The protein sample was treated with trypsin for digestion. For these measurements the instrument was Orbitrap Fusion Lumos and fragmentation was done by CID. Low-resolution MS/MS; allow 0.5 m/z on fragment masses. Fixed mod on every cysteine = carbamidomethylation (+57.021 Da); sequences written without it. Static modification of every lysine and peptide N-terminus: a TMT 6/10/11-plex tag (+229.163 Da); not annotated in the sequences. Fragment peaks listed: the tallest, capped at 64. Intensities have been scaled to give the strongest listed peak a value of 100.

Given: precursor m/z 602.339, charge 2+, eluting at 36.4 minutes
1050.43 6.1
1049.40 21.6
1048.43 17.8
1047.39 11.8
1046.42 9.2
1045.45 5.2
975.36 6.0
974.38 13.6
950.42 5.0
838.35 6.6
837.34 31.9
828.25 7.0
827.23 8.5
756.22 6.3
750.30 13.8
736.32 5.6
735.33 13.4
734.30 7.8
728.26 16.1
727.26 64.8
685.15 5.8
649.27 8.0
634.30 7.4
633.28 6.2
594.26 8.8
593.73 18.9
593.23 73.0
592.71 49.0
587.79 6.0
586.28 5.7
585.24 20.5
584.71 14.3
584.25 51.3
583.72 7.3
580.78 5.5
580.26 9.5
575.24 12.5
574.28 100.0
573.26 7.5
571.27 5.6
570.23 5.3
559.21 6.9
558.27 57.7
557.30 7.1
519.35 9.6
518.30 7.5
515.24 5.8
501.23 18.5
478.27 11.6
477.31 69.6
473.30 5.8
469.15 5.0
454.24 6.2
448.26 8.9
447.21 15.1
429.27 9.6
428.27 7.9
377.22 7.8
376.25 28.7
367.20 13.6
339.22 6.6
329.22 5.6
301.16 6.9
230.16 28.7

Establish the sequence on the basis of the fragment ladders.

The precursor m/z of 602.339 at charge 2+ translates to a neutral mass of 1202.663 Da.

The y series is read from the C-terminus and starts from water plus a proton (19.018):
y1 376.25: +357.23 = K(+229.16)
y2 477.31: +101.06 = T
y4 649.27: +171.96 = maybe A + T, or D + G; order not shown
y5 750.30: +101.03 = T
y6 837.34: +87.04 = S
Spacing between the final y ion and MH+: 366.33 = H with the terminal +229.16

b ladder, read from the N-terminal end, beginning with a proton (1.007):
b1 367.20: +366.19 = H with the terminal +229.16
b2 454.24: +87.04 = S
b ion 727.26: +273.02 = maybe C(+57.02) + L/I, or S + W; order not shown
Step from the final b ion to the whole peptide (MH+ - H2O): 458.40 = maybe K(+229.16) + T; order not shown

Putting the steps together: HST(171.96 Da)TK. This is not a full sequence.

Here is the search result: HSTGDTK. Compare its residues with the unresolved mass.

171.96 = GD (calculated 172.048)
Whole peptide: calculated 1202.666 Da, measured 1202.663.

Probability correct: 98%
Fragment ions:
a1: 339.22
b1: 367.20
y1: 376.25
y1 13C: 377.22
b2: 454.24
y2: 477.31
y2 13C: 478.27
y3-H2O: 574.28
y3-H2O 13C: 575.24
precursor-H2O 2+: 593.23
y4: 649.27
b5: 727.26
b5 13C: 728.26
y5: 750.30
y6: 837.34
y6 13C: 838.35